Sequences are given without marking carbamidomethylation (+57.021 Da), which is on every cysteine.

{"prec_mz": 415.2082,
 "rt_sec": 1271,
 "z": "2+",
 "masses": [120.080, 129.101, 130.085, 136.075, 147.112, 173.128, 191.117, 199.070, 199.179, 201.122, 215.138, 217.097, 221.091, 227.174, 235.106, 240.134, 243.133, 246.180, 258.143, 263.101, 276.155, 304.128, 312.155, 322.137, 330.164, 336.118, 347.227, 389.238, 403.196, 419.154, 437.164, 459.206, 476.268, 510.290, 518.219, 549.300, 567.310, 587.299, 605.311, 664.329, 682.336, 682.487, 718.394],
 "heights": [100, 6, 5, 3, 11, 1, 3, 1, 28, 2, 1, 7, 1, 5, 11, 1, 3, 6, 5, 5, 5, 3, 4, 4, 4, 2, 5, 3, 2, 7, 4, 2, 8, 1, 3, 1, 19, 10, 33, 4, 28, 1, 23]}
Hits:
1. FDGYTVK - high
Mods: none
Formula: C39H56N8O12
Observed mass: 828.402 Da
Marked peaks:
m/z 120.080: imm F
m/z 129.101: y1-H2O
m/z 130.085: y1-NH3
m/z 136.075: imm Y
m/z 147.112: y1
m/z 173.128: internal TV-CO
m/z 201.122: internal TV
m/z 221.091: internal GY
m/z 235.106: a2
m/z 246.180: y2
m/z 263.101: b2
m/z 304.128: internal GYT-H2O
m/z 322.137: internal GYT
m/z 336.118: internal DGY
m/z 347.227: y3
m/z 437.164: internal DGYT
m/z 510.290: y4
m/z 549.300: y5-H2O
m/z 567.310: y5
m/z 664.329: y6-H2O
m/z 682.336: y6

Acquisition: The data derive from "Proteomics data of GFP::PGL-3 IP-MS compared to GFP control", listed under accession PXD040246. The sample was sourced from Caenorhabditis elegans. The sample: material: embryos; treatment: heat stress (26 °C); extract: GFP-Trap immunoprecipitation. Digest: trypsin. The fragmentation method was HCD, and the measurements were made on Orbitrap Exploris 480.